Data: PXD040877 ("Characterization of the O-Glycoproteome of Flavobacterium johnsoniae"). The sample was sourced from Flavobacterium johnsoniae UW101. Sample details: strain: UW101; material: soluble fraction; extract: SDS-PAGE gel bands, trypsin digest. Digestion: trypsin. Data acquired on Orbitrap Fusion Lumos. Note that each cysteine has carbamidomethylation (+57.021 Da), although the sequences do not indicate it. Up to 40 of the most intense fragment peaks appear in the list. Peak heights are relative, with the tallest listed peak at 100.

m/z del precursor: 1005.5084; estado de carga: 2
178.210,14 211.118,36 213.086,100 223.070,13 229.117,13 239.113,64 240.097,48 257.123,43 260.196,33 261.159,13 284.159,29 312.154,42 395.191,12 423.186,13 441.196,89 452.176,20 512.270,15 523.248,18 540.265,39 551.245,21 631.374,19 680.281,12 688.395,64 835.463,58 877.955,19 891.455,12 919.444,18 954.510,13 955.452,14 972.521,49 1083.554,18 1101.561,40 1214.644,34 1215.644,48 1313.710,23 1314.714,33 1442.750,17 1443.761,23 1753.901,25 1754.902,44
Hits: {"QQPDVEVIEHFGGGSGLLK": "near certain, 99%"}
Modifications: none; Theoretical neutral mass: 2009.0218 Da; Explained intensity: 83%; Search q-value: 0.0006; Protein: Response regulator receiver protein (Fjoh_4272, A5FBY7); Residues: 73-91; Organism: Flavobacterium johnsoniae; Observed mass: 2009.002 Da
Peak annotations: int PD at 213.086; int VE at 229.117; b2-H2O+ at 239.113; b2-NH3+ at 240.097; b2+ at 257.123; y2+ at 260.196; int PDV at 312.154; int PDVE at 441.196; b4-NH3+ at 452.176; int PDVEV at 540.265; b5-NH3+ at 551.245; y7+ at 631.374; b6-NH3+ at 680.281; y8+ at 688.395; y9+ at 835.463; b8-H2O+ at 891.455; y10-H2O+ at 954.510; y10+ at 972.521; y11-H2O+ at 1083.554; y11+ at 1101.561; y12+ at 1214.644; y12+ iso1 at 1215.644; y13+ at 1313.710; y13+ iso1 at 1314.714; y14+ at 1442.750; y14+ iso1 at 1443.761; y17+ at 1753.901; y17+ iso1 at 1754.902